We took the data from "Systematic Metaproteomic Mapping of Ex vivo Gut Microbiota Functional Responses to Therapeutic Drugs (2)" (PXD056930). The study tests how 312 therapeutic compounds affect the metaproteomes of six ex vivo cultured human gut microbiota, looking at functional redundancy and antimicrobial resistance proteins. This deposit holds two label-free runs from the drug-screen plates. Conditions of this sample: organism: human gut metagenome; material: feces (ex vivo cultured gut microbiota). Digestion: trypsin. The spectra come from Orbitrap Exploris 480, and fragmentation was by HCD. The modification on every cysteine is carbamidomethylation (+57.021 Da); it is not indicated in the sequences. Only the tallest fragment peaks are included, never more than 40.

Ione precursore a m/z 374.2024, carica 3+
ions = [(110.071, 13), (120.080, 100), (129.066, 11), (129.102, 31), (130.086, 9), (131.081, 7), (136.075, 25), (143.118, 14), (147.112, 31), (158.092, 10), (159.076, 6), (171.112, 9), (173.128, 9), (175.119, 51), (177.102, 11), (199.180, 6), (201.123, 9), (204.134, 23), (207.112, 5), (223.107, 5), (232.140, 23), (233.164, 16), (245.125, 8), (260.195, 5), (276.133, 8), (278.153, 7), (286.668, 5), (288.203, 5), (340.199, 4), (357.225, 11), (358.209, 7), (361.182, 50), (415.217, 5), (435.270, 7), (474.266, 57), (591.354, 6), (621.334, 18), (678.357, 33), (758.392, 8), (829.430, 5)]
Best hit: KYAGEHFLR 0.99
Modified residues: none | Precursor mass error: +2.5 ppm | Matched intensity: 36% | Bonds covered: 6 of 8 | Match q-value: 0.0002
Peaks accounted for: immonium H 110.07; immonium F 120.08; immonium Y 136.08; y1-NH3 158.09; y1 175.12; y4-NH3++ 278.15; y4++ 286.67; y2 288.20; y7++ 415.22; y3 435.27; y6 758.39; y7 829.43